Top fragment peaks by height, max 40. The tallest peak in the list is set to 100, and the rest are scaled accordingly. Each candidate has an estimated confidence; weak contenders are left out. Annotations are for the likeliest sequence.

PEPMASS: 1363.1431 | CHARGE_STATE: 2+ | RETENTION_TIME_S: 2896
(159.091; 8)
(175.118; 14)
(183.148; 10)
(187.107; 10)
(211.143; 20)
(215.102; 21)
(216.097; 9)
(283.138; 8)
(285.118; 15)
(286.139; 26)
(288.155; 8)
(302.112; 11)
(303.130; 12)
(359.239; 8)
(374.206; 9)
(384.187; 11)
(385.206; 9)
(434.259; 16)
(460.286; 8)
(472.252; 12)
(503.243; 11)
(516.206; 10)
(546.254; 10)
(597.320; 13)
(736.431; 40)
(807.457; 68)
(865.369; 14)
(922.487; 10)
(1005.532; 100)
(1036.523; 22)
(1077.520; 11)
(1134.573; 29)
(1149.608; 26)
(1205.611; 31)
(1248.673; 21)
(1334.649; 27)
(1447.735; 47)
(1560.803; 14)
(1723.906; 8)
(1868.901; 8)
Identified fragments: 159.09 (W immonium); 175.12 (y1); 187.11 (a2); 215.10 (b2); 286.14 (b3); 302.11 (int DW); 359.24 (y3); 385.21 (b4); 460.29 (y4); 516.21 (int VDWD); 546.25 (int PGDYI); 736.43 (y6); 1005.53 (y9); 1134.57 (y10); 1205.61 (y11); 1334.65 (y12); 1447.74 (y13)
Best hit: DVAVDWDNSYILEAEPGDYITIAR (confidence 99%)
Molecular formula: C122H181N29O42; Precursor mass error: -7.4 ppm; Explained intensity: 54%; Bond coverage: 12 of 23; Measured neutral mass: 2724.272 Da; Order not shown by the fragments: D1-V2, D5-I11, P16-D18, Y19-I20, I22-A23

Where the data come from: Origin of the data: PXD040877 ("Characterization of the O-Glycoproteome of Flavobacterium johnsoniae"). The sample was obtained from Flavobacterium johnsoniae UW101. Recorded for this sample: strain: UW101; material: soluble fraction; extract: SDS-PAGE gel bands, trypsin digest. Cleavage enzyme: trypsin. Mass spectrometer used: Orbitrap Fusion Lumos.